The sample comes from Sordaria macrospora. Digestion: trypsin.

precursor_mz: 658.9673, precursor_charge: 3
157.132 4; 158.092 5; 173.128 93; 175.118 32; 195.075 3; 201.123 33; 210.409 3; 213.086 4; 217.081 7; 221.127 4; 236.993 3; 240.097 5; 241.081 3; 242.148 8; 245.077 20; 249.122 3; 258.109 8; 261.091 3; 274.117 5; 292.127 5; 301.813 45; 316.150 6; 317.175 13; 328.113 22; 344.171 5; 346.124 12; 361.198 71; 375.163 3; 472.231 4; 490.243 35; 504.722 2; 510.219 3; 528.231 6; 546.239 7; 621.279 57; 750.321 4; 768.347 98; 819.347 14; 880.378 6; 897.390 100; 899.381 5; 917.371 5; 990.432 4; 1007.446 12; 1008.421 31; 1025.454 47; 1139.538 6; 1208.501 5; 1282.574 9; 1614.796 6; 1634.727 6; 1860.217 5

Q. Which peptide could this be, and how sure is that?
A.
#1 SLDETFGSLQEFMEWR [99%]

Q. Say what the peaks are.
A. {"175.118": "y1 +R", "361.198": "y2 +W", "490.243": "y3 +E", "621.279": "y4 +M", "768.347": "y5 +F", "897.390": "y6 +E", "1025.454": "y7 +Q", "1282.574": "y10 +GSL", "201.123": "b2 +SL", "316.150": "b3 +D", "546.239": "b5 +ET", "750.321": "b7 +FG", "158.092": "y1-NH3", "344.171": "y2-NH3", "472.231": "y3-H2O", "1007.446": "y7-H2O", "1008.421": "y7-NH3", "528.231": "b5-H2O", "819.347": "b8-H2O", "173.128": "a2", "217.081": "int DE-CO", "221.127": "int TF-CO", "240.097": "int QE-H2O", "242.148": "int LQ", "245.077": "int DE", "249.122": "int TF", "258.109": "int QE", "261.091": "int ME", "274.117": "int FGS-H2O", "292.127": "int FGS", "328.113": "int DET-H2O", "346.124": "int DET"}

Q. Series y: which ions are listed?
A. y1, y2, y3, y4, y5, y6, y7 and y10.

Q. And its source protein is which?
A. Phosphatidylinositol transfer protein SFH5 (SMACR_03640, A0A8S8ZAY3), residues 203 to 218.